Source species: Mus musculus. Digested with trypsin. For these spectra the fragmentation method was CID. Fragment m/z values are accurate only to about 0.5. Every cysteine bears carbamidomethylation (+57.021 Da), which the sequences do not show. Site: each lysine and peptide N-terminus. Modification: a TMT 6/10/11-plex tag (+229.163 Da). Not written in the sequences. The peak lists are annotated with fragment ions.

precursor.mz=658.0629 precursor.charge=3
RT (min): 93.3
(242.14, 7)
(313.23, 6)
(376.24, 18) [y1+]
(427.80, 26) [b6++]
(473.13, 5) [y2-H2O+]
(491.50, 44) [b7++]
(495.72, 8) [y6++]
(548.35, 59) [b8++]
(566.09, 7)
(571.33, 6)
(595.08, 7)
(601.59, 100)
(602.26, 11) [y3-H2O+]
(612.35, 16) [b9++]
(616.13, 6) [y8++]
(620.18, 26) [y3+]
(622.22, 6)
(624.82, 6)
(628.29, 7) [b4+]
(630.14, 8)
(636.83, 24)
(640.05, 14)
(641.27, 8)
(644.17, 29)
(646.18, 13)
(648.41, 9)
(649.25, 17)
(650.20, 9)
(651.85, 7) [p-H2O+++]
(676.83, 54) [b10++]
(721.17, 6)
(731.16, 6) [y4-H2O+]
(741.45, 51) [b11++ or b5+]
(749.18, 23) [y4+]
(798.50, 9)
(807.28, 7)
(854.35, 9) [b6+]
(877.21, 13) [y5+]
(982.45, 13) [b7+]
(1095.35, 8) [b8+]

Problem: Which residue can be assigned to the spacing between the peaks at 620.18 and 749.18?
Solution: That is a gap of 129.00, so it matches glutamate (E) (residue mass 129.04).

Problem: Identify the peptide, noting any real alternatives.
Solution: ITIAILQLQEEDK (99%)